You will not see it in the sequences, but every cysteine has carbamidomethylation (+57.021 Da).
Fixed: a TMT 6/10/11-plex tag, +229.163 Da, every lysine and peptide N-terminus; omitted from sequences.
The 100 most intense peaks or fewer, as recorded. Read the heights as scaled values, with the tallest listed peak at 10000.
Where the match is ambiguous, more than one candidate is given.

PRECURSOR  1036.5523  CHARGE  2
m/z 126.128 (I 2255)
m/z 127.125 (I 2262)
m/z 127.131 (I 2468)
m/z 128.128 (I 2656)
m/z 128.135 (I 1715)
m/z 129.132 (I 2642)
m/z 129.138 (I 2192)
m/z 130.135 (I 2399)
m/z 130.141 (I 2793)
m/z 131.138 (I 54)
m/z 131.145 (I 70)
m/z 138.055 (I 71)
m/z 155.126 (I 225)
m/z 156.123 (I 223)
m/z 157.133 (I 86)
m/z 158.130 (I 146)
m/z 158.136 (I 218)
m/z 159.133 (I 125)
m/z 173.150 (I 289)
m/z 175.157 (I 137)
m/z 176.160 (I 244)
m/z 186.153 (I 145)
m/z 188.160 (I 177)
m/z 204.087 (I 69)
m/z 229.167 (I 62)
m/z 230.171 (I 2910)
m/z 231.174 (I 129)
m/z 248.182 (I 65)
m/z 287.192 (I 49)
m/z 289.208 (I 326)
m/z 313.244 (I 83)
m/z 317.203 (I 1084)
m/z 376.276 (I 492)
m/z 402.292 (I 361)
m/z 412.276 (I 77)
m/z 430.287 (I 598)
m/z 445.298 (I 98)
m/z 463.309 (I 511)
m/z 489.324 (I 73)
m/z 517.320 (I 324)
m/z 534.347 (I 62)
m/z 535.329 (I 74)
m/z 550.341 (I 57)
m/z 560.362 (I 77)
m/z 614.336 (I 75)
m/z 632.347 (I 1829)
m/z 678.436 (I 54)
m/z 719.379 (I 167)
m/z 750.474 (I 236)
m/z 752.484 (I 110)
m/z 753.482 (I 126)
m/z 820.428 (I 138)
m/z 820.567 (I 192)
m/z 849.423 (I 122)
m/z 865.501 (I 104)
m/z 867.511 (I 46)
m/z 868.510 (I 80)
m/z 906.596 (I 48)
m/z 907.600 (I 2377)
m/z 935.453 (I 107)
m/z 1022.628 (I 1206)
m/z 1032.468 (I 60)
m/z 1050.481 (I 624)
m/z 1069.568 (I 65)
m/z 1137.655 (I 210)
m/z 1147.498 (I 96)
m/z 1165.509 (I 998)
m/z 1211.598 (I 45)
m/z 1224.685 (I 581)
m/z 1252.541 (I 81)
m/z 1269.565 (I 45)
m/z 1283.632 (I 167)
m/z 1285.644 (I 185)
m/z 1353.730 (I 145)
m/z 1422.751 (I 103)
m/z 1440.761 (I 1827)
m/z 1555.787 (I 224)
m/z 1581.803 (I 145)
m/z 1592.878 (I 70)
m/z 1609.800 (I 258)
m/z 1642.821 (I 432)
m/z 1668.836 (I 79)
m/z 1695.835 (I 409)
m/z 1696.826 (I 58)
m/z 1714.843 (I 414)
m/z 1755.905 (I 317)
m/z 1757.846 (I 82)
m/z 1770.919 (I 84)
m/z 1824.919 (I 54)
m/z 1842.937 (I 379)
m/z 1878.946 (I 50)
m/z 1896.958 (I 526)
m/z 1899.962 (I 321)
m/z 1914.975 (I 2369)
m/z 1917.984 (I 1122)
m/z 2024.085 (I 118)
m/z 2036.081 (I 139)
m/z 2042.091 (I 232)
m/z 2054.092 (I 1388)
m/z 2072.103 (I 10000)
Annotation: reporter 126.128; reporter 127.125; reporter 127.131; reporter 128.128; reporter 128.135; reporter 129.132; reporter 129.138; reporter 130.135; reporter 130.141; reporter 131.138; reporter 131.145; whole tag 230.171; whole tag 13C 231.174; a1 289.208; b1 317.203; y1 376.276; a2 402.292; b2-H2O 412.276; b2 430.287; y2-H2O 445.298; y2 463.309; a3 489.324; b3 517.320; b4-H2O 614.336; b4 632.347; b5 719.379; y3 820.567; y4 907.600; b7 935.453; y5 1022.628; b8-H2O 1032.468; b8 1050.481; y6 1137.655; b9-H2O 1147.498; b9 1165.509; y7 1224.685; b10 1252.541; y8 1353.730; y9-H2O 1422.751; y9 1440.761; y10 1555.787; a11 1581.803; b11 1609.800; y11 1642.821; y12 1755.905; precursor 2072.103
Hits: {"SLSDSESDDSKSK": "99%"}
PTMs: only the fixed ones
Formula: C77[13C]12H149N18[15N]3O34
Mass error: +0.5 ppm
Cleavages seen: 12 of 12
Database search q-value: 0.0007
Organism: Homo sapiens
Measured neutral mass: 2071.090 Da
Residues the ladder does not order: none

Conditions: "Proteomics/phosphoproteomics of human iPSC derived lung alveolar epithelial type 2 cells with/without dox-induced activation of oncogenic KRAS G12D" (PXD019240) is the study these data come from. Origin (species): Homo sapiens. Experimental condition: strain: iPSC line with NKX2-1 GFP and SFTPC tdTomato reporters; material: iPSC-derived alveolar epithelial type 2 cells; genotype: doxycycline-inducible KRAS G12D in AAVS1; extract: whole proteome; tmt mix: doxycycline vs vehicle. Cleavage enzyme: trypsin. Run on Q Exactive HF-X. Where isotope peaks gave a fragment's charge, it was converted to its singly charged m/z.